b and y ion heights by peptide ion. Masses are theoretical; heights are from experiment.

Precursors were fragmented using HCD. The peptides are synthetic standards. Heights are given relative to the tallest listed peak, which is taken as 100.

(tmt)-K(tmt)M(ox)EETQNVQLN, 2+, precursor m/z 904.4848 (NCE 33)
133.061 Th / 10 y1
246.145 Th / 7 y2
374.203 Th / 6 y3
547.302 Th / 3 b5++
587.428 Th / 5 b1
611.331 Th / 13 b6++
668.353 Th / 83 b7++
717.887 Th / 71 b8++
734.464 Th / 1 b2
781.916 Th / 100 b9++
838.458 Th / 21 b10++
863.506 Th / 4 b3
992.549 Th / 3 b4
1093.596 Th / 2 b5
1221.655 Th / 3 b6
1335.698 Th / 4 b7
1434.766 Th / 5 b8

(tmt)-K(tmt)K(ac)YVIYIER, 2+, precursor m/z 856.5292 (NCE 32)
175.119 Th / 96 y1
304.162 Th / 10 y2
417.246 Th / 8 y3
510.336 Th / 57 b4++
566.878 Th / 89 b5++
580.309 Th / 16 y4
587.428 Th / 29 b1
648.410 Th / 100 b6++
693.393 Th / 12 y5
704.952 Th / 36 b7++
757.534 Th / 19 b2
769.473 Th / 33 b8++
792.461 Th / 10 y6
920.597 Th / 19 b3
955.525 Th / 16 y7
1019.665 Th / 28 b4
1125.630 Th / 27 y8
1132.749 Th / 27 b5
1295.813 Th / 18 b6
1408.897 Th / 9 b7
1537.939 Th / 23 b8

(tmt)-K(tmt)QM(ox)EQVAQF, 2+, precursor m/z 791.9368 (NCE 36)
166.086 Th / 12 y1
294.145 Th / 9 y2
365.182 Th / 2 y3
496.286 Th / 30 b4++
560.315 Th / 100 b5++
587.428 Th / 26 b1
609.849 Th / 58 b6++
645.368 Th / 47 b7++
709.397 Th / 19 b8++
715.487 Th / 16 b2
991.565 Th / 7 b4
1119.623 Th / 14 b5
1218.692 Th / 9 b6
1289.729 Th / 5 b7

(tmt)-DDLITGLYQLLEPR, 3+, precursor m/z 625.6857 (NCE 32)
175.119 Th / 11 y1
272.172 Th / 97 y2
378.224 Th / 2 y6++
401.214 Th / 38 y3
460.224 Th / 15 b2
514.298 Th / 60 y4
573.308 Th / 60 b3
627.382 Th / 63 y5
686.392 Th / 45 b4
755.441 Th / 55 y6
787.440 Th / 16 b5
844.461 Th / 100 b6
918.504 Th / 53 y7
957.545 Th / 92 b7
1031.588 Th / 4 y8
1088.610 Th / 11 y9
1120.609 Th / 18 b8
1189.658 Th / 10 y10
1248.667 Th / 8 b9

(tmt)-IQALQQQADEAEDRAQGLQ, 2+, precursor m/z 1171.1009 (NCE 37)
343.254 Th / 52 b1
471.313 Th / 60 b2
542.350 Th / 61 b3
655.434 Th / 43 b4
672.379 Th / 100 y6
783.493 Th / 30 b5
787.406 Th / 13 y7
911.551 Th / 16 b6
987.485 Th / 15 y9
1039.610 Th / 14 b7
1116.528 Th / 40 y10
1225.674 Th / 12 b9
1231.555 Th / 13 y11
1302.592 Th / 13 y12
1354.716 Th / 5 b10
1430.651 Th / 6 y13
1558.709 Th / 7 y14
1686.768 Th / 11 y15
1799.852 Th / 7 y16
1870.889 Th / 5 y17

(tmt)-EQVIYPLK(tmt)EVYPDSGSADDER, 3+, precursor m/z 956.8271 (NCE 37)
175.119 Th / 28 y1
304.162 Th / 100 y2
359.213 Th / 26 b1
419.188 Th / 24 y3
487.271 Th / 42 b2
524.713 Th / 1 y10++
534.215 Th / 2 y4
586.340 Th / 51 b3
605.253 Th / 2 y5
692.285 Th / 2 y6
699.424 Th / 53 b4
715.445 Th / 20 b8++
749.306 Th / 4 y7
779.966 Th / 52 b9++
829.500 Th / 33 b10++
836.338 Th / 52 y8
862.487 Th / 36 b5
898.929 Th / 4 y14++
911.032 Th / 23 b11++
951.365 Th / 3 y9
955.471 Th / 1 y15++
959.558 Th / 11 b12++
1003.997 Th / 16 y16++
1017.072 Th / 11 b13++
1048.418 Th / 30 y10
1060.588 Th / 1 b14++
1072.624 Th / 7 b7
1085.529 Th / 8 y17++
1142.071 Th / 4 y18++
1191.605 Th / 2 y19++
1211.481 Th / 14 y11
1225.646 Th / 3 b18++
1255.634 Th / 2 y20++
1283.160 Th / 6 b19++
1310.550 Th / 8 y12
1347.681 Th / 2 b20++
1439.592 Th / 6 y13
1558.925 Th / 1 b9

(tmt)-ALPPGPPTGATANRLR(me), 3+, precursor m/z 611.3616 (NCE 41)
189.135 Th / 20 y1
301.207 Th / 67 b1
302.219 Th / 10 y2
322.204 Th / 1 y5++
372.727 Th / 1 y6++
414.291 Th / 100 b2
436.757 Th / 1 y8++
458.320 Th / 2 y3
487.281 Th / 1 y9++
511.344 Th / 8 b3
535.807 Th / 6 y10++
584.333 Th / 13 y11++
612.844 Th / 10 y12++
643.400 Th / 2 y5
661.370 Th / 21 y13++
665.418 Th / 44 b5
709.897 Th / 25 y14++
744.448 Th / 2 y6
766.439 Th / 3 y15++
872.506 Th / 2 y8
973.554 Th / 3 y9
1070.607 Th / 6 y10
1167.659 Th / 1 y11
1224.681 Th / 2 y12
1321.734 Th / 2 y13

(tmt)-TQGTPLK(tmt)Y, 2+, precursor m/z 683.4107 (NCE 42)
331.218 Th / 45 b1
459.276 Th / 38 b2
516.298 Th / 48 b3
539.339 Th / 49 y2
592.874 Th / 9 b7++
617.346 Th / 78 b4
652.423 Th / 14 y3
714.398 Th / 4 b5
749.476 Th / 100 y4
827.482 Th / 19 b6
850.524 Th / 8 y5
907.545 Th / 14 y6
1035.604 Th / 7 y7

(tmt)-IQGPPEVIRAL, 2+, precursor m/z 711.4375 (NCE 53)
132.102 Th / 7 y1
203.139 Th / 3 y2
343.254 Th / 57 b1
359.240 Th / 13 y3
471.313 Th / 47 b2
472.324 Th / 10 y4
528.334 Th / 100 b3
571.393 Th / 8 y5
625.387 Th / 7 b4
700.435 Th / 2 y6
797.488 Th / 2 y7
851.482 Th / 15 b6
894.541 Th / 2 y8
950.551 Th / 1 b7
951.562 Th / 2 y9
1079.621 Th / 2 y10

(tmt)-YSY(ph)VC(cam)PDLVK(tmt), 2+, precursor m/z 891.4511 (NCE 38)
376.276 Th / 100 y1
393.234 Th / 46 b1
475.344 Th / 30 y2
480.266 Th / 30 b2
588.428 Th / 54 y3
703.455 Th / 5 y4
723.295 Th / 20 b3
800.508 Th / 39 y5
822.364 Th / 23 b4
960.539 Th / 16 y6
982.394 Th / 19 b5
1059.607 Th / 6 y7
1194.474 Th / 22 b7
1302.637 Th / 2 y8
1307.558 Th / 5 b8
1389.669 Th / 5 y9
1406.626 Th / 5 b9

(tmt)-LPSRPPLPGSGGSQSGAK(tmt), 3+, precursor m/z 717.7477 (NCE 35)
342.224 Th / 3 b4++
343.254 Th / 65 b1
376.276 Th / 20 y1
390.750 Th / 1 b5++
447.313 Th / 7 y2
495.819 Th / 4 b7++
504.334 Th / 19 y3
527.339 Th / 3 b3
581.307 Th / 14 y11++
591.366 Th / 23 y4
616.372 Th / 3 b10++
644.882 Th / 1 b11++
673.393 Th / 3 b12++
683.440 Th / 8 b4
719.425 Th / 5 y5
734.901 Th / 13 y14++
780.938 Th / 5 b14++
806.457 Th / 4 y6
824.454 Th / 4 b15++
852.965 Th / 5 b16++
856.468 Th / 2 y16++
863.478 Th / 5 y7
888.484 Th / 5 b17++
904.994 Th / 100 y17++
920.500 Th / 8 y8
990.630 Th / 8 b7
1007.532 Th / 5 y9
1064.553 Th / 7 y10
1161.606 Th / 35 y11
1274.690 Th / 3 y12
1345.779 Th / 1 b12
1371.743 Th / 2 y13
1432.811 Th / 2 b13
1468.796 Th / 12 y14
1560.870 Th / 2 b14

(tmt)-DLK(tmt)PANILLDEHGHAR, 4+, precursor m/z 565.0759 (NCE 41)
175.119 Th / 11 y1
246.156 Th / 4 y2
289.151 Th / 8 y5++
345.197 Th / 7 b1
353.673 Th / 1 y6++
383.215 Th / 5 y3
408.273 Th / 30 b3++
411.186 Th / 1 y7++
440.236 Th / 26 y4
456.800 Th / 2 b4++
458.281 Th / 4 b2
467.728 Th / 1 y8++
492.318 Th / 18 b5++
549.340 Th / 100 b6++
577.295 Th / 14 y5
605.882 Th / 28 b7++
662.424 Th / 10 b8++
706.338 Th / 11 y6
718.966 Th / 2 b9++
776.479 Th / 8 b10++
815.539 Th / 3 b3
821.365 Th / 12 y7
934.449 Th / 11 y8
1047.533 Th / 4 y9
1097.672 Th / 2 b6